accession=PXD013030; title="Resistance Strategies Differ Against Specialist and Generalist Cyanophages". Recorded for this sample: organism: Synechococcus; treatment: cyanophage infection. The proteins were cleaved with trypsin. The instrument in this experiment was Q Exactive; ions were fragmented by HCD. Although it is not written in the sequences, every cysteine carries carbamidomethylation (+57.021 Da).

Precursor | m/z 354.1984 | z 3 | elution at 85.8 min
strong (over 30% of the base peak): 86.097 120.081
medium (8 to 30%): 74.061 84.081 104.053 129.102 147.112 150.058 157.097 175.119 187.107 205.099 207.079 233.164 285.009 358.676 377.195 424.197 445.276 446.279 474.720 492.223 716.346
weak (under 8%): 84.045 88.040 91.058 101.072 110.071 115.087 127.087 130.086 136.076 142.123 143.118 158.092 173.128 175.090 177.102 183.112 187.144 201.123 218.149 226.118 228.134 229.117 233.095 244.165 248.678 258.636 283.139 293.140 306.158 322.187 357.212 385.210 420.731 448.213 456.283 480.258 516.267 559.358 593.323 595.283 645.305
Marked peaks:
175.119 → y1
306.158 → y2
377.195 → y3
492.223 → y4
357.212 → b3
456.283 → b4
158.092 → y1-NH3
84.045 → imm. E-H2O
84.081 → imm. K-NH3
86.097 → imm. L/I
88.040 → imm. D
104.053 → imm. M
What it could be:
- VKEVLDAMR 99%
Modifications: none; Explained intensity: 33%